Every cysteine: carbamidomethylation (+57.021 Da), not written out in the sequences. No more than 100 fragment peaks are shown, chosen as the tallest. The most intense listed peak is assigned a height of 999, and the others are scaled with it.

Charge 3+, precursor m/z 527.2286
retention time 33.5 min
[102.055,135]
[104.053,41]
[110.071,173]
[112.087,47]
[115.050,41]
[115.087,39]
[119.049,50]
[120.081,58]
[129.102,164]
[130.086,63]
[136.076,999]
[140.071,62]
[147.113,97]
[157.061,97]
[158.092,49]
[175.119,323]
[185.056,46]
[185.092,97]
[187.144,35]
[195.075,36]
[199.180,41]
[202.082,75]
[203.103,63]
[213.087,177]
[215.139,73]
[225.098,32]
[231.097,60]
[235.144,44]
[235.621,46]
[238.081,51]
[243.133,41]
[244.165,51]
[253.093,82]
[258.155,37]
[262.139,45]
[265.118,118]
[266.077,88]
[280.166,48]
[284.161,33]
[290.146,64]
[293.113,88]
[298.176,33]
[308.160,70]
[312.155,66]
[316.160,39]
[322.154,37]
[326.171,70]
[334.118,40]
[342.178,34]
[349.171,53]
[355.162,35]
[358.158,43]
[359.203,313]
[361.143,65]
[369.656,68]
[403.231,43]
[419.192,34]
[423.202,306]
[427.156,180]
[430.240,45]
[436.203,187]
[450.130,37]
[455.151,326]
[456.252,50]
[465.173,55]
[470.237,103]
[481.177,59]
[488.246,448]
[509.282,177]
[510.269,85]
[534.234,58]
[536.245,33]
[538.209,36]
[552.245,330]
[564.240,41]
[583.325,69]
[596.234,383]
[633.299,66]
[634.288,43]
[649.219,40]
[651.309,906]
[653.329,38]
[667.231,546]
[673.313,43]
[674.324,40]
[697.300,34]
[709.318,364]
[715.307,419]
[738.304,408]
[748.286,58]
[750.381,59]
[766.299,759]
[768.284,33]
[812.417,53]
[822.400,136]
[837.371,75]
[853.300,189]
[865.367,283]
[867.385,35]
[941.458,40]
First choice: SDDHPDVVYETM(ox)R
Estimated confidence: 99%
Elemental formula: C65H98N18O26S
Calculated mass: 1578.6620 Da
Precursor mass error: +1.2 ppm
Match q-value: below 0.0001
Organism: Homo sapiens
Neutral mass: 1578.664 Da
Stretches of unproven order: S1-H4, P5-D6
Annotated peaks: 102.055 [imm(E)], 104.053 [imm(M)], 110.071 [imm(H)], 112.087 [imm(R-NH3)], 136.076 [imm(Y)], 158.092 [y1-NH3], 175.119 [y1], 185.056 [b2-H2O], 185.092 [int. PD-CO], 213.087 [int. PD], 225.098 [int. DH-CO], 253.093 [int. DH], 258.155 [y2-CH4SO], 265.118 [int. YE-CO], 293.113 [int. YE], 312.155 [int. PDV], 322.154 [y2], 334.118 [b6^2+], 358.158 [y5^2+], 359.203 [y3-CH4SO], 423.202 [y3], 427.156 [a4], 455.151 [b4], 465.173 [int. DDHP], 488.246 [y4-CH4SO], 534.234 [y4-H2O], 552.245 [y4], 649.219 [b6-H2O], 651.309 [y5-CH4SO], 667.231 [b6], 697.300 [y5-H2O], 715.307 [y5], 738.304 [y12-NH3^2+], 748.286 [b7-H2O], 750.381 [y6-CH4SO], 766.299 [b7], 837.371 [a8], 865.367 [b8]
Probable co-eluting peptide: ETILCSSDK, 2+, precursor 526.75. Ions: 147.113 [y1], 231.097 [b2], 262.139 [y2], 349.171 [y3], 436.203 [y4], 596.234 [y5], 709.318 [y6], 822.400 [y7]

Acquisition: The sample under study is from Homo sapiens. Sample conditions: strain: VCaP; material: prostate cancer cell line. Protease used: trypsin. Setup: Q Exactive Plus, HCD.